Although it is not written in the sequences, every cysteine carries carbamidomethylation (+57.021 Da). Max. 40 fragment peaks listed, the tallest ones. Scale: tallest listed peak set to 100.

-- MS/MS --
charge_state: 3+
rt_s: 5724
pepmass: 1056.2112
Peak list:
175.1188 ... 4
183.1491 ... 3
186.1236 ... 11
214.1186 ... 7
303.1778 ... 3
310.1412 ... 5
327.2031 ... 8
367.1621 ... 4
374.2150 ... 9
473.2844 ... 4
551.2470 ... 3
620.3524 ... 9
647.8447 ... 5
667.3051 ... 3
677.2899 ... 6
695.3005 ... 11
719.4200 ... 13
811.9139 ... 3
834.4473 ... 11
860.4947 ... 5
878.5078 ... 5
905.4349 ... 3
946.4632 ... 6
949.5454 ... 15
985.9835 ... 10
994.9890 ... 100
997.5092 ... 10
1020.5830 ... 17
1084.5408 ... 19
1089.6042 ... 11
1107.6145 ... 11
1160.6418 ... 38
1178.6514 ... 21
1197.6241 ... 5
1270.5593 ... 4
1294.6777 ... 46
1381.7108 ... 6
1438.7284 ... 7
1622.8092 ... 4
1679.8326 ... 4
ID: NVIVTLTHAASAPPDGPSGSPLSYDVFVAQR [almost certain, 99%]
Calculated mass: 3165.6095 Da
Precursor mass error: +0.7 ppm
Bonds covered: 23 of 30
Residues whose order the peaks leave open: N1-V2, V4-H8, P14-D15, P17-S18
Interpreted peaks: 175.1188 -> y1 +R, 303.1778 -> y2 +Q, 374.2150 -> y3 +A, 473.2844 -> y4 +V, 620.3524 -> y5 +F, 719.4200 -> y6 +V, 834.4473 -> y7 +D, 997.5092 -> y8 +Y, 1084.5408 -> y9 +S, 1197.6241 -> y10 +L, 1294.6777 -> y11 +P, 647.8447 -> y11(2+), 1381.7108 -> y12 +S, 1438.7284 -> y13 +G, 1622.8092 -> y15 +PS, 811.9139 -> y15(2+), 1679.8326 -> y16 +G, 946.4632 -> y18(2+) +PD, 994.9890 -> y19(2+) +P, 214.1186 -> b2 +NV, 327.2031 -> b3 +I, 878.5078 -> b8, 949.5454 -> b9 +A, 1020.5830 -> b10 +A, 1107.6145 -> b11 +S, 1178.6514 -> b12 +A, 985.9835 -> y19-18(2+), 860.4947 -> b8-18, 1089.6042 -> b11-18, 1160.6418 -> b12-18, 186.1236 -> a2, 310.1412 -> internal PPD, 367.1621 -> internal PPDG, 551.2470 -> internal PPDGPS

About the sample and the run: Taxonomy: Lathyrus oleraceus. The sample: material: chloroplast membrane fraction; extract: sucrose gradient membrane fraction, in-gel tryptic digest. The sample was digested using trypsin. Mass spectrometer: Orbitrap Eclipse.